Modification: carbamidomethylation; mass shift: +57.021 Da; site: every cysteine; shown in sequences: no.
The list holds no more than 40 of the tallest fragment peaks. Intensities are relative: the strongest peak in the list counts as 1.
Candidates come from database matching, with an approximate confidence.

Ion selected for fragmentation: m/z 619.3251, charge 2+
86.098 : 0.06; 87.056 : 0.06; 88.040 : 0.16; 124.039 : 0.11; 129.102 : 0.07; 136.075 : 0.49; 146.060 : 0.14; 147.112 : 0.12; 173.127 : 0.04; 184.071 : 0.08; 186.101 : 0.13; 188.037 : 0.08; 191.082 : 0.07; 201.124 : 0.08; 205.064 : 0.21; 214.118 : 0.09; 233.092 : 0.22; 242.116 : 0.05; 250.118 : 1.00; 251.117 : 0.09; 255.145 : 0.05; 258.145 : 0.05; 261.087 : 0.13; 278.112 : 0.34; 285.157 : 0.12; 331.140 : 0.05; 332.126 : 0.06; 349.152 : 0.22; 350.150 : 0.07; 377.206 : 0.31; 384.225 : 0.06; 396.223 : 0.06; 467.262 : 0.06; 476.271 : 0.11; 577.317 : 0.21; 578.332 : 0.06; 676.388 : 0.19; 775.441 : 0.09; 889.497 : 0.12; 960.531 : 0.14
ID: NYANVVTVTEK
ID confidence: 0.98
Modifications: none
Theoretical neutral mass: 1236.6350 Da
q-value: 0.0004
Protein match: Cell shape-determining protein (SP_1548, A0A0H2UR15)
Residues: 107-117
Species: Streptococcus pneumoniae
Precursor neutral mass: 1236.636 Da
Assigned peaks: a1+ = 87.06; y1-H2O+ = 129.10; Y immonium = 136.08; y1+ = 147.11; internal VT-CO = 173.13; internal VT = 201.12; internal NV = 214.12; a2+ = 250.12; y2-H2O+ = 258.15; b2-NH3+ = 261.09; b2+ = 278.11; internal ANV = 285.16; b3-H2O+ = 331.14; b3-NH3+ = 332.13; b3+ = 349.15; y3+ = 377.21; internal ANVV = 384.23; y4+ = 476.27; y5+ = 577.32; y6+ = 676.39; y8+ = 889.50; y9+ = 960.53

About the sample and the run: The sample was prepared from Streptococcus pneumoniae TIGR4. Proteins were digested with trypsin. The instrument in this experiment was Q Exactive HF.